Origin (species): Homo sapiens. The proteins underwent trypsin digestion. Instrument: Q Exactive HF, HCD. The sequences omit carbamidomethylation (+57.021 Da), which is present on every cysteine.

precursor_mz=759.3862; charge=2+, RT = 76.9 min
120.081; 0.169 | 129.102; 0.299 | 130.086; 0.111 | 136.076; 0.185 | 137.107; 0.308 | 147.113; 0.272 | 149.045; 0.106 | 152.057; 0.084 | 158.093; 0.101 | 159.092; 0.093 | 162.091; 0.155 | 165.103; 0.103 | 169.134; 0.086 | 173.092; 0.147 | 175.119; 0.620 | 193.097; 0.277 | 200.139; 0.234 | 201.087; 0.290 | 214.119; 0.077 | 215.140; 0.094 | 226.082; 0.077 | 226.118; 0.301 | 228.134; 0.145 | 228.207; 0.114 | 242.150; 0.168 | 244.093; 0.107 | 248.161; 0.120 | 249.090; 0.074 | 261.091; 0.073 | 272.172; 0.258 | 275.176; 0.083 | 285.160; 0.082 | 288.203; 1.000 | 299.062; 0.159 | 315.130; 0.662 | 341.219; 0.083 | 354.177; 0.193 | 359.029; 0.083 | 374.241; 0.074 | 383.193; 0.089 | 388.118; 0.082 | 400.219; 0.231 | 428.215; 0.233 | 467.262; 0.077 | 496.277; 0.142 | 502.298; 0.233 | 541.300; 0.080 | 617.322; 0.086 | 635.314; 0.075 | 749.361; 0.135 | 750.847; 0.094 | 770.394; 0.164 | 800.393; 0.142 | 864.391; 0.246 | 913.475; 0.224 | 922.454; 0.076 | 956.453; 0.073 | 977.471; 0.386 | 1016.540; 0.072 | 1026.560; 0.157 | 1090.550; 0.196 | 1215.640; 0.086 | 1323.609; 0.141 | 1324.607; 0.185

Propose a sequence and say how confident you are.
AENLLLDNNM[+15.9949]NIK (0.99)

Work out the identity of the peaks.
  129.102 y1-H2O
  130.086 y1-NH3
  147.113 y1
  173.092 a2
  201.087 b2
  315.130 b3
  341.219 int(NLL)
  374.241 y3
  400.219 a4
  428.215 b4
  541.300 b5
  635.314 y5
  749.361 y6
  800.393 y7-CH4SO
  864.391 y7
  913.475 y8-CH4SO
  977.471 y8
  1026.560 y9-CH4SO
  1090.550 y9